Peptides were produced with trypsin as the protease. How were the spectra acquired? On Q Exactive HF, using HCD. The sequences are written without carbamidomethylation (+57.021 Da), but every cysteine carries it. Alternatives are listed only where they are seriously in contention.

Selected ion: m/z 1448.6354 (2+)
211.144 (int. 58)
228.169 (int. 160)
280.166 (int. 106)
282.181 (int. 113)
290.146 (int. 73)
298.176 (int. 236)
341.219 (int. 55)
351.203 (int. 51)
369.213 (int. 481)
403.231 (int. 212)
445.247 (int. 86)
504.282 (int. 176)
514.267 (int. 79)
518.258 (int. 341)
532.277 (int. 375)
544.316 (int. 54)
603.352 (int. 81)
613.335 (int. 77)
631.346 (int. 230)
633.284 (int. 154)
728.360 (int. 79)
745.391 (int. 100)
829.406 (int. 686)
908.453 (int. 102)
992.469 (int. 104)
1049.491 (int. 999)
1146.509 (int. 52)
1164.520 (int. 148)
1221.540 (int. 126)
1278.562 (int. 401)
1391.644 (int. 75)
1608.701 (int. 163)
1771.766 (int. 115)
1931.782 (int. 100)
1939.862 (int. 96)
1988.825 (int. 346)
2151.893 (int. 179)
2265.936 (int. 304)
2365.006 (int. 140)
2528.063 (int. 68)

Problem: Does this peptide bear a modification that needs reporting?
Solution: Yes, it is modified: deamidation on N17.

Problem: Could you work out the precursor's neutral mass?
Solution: Neutral mass: 2895.256 Da; formula: (m/z − 1.00728) × 2.

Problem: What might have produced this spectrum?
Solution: SPIAYVNYGCYCGLGGN[Deamidated]GYPVDDIDR
Confidence in the match: very strong, 99%

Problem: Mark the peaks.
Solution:
- 290.146: y2
- 403.231: y3
- 518.258: y4
- 633.284: y5
- 829.406: y7
- 992.469: y8
- 1049.491: y9
- 1164.520: y10
- 1221.540: y11
- 1278.562: y12
- 1391.644: y13
- 1608.701: y15
- 1771.766: y16
- 1931.782: y17
- 1988.825: y18
- 2151.893: y19
- 2265.936: y20
- 2365.006: y21
- 2528.063: y22
- 298.176: b3
- 369.213: b4
- 532.277: b5
- 631.346: b6
- 745.391: b7
- 908.453: b8
- 1146.509: y10-18
- 280.166: b3-18
- 351.203: b4-18
- 514.267: b5-18
- 613.335: b6-18
- 728.360: b7-17
- 341.219: a4
- 504.282: a5
- 603.352: a6
- 211.144: int. PI
- 282.181: int. PIA
- 445.247: int. PIAY
- 544.316: int. PIAYV

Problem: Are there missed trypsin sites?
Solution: Missed cleavages: none.

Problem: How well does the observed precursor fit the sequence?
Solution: The deviation from the calculated m/z of 1448.6313 is +2.8 ppm.

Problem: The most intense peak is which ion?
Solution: The ion observed at m/z 1049.491 is y9. It represents the last 9 residues (GYPVDDIDR), charge 1+.

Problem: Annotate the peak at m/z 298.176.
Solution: The signal at m/z 298.176 is annotated b3: the first 3 residues (SPI), charge 1+.